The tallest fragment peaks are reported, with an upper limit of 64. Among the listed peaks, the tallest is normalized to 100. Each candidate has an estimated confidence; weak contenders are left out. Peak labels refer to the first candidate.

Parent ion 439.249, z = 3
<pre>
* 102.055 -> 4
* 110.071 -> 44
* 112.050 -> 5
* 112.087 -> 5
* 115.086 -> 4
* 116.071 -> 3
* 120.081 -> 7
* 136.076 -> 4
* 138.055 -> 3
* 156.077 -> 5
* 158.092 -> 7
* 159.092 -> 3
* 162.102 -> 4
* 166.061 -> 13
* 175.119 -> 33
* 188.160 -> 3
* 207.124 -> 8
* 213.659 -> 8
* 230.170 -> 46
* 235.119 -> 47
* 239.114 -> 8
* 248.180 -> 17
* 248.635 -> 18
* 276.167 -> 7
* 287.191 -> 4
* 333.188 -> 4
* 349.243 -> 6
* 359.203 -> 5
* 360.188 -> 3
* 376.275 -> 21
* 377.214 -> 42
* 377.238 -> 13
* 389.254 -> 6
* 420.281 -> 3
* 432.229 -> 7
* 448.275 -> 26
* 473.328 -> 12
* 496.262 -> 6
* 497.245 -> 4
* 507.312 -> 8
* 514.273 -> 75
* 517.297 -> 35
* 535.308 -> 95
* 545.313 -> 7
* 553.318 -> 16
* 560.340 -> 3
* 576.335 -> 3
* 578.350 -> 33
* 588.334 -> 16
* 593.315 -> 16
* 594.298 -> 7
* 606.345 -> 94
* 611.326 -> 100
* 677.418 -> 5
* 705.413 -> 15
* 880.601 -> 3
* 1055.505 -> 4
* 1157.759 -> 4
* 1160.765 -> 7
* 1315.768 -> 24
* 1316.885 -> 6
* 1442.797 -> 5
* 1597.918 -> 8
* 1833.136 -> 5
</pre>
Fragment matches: {"110.071": "immonium H", "112.087": "immonium R-17", "120.081": "immonium F", "158.092": "y1-17", "175.119": "y1", "207.124": "internal-PH-28", "230.170": "cleaved tag", "235.119": "internal-PH", "239.114": "internal-HT", "248.635": "y4-18^2", "276.167": "y2", "349.243": "a1", "359.203": "y3-18", "360.188": "y3-17", "377.214": "y3", "377.238": "b1", "420.281": "a2", "448.275": "b2", "496.262": "y4-18", "497.245": "y4-17", "507.312": "a3", "514.273": "y4", "517.297": "b3-18", "535.308": "b3", "578.350": "a4", "588.334": "b4-18", "593.315": "y5-18", "594.298": "y5-17", "606.345": "b4", "611.326": "y5", "677.418": "a5", "705.413": "b5"}
Call: [TMT6plex]-FASAVPHTTR
Confidence in the match: 99%
Elemental formula: C56[13C]4H95N16[15N]O16; Share of listed intensity explained: 79%; Backbone bonds with an ion: 9 of 9; Protein's organism: Homo sapiens

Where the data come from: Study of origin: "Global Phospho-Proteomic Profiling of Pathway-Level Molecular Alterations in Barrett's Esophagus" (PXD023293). The sample material stems from Homo sapiens. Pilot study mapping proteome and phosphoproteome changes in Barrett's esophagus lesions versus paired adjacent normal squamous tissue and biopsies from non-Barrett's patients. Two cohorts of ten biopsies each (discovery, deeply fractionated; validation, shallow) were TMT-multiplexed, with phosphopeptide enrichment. Experimental condition: material: esophageal biopsy; multiplexed: Barrett's esophagus, paired adjacent normal and non-Barrett's control biopsies. Protease used: trypsin. Instrument: Q Exactive HF-X. Fragments with a clear isotope pattern were recalculated as singly charged ions.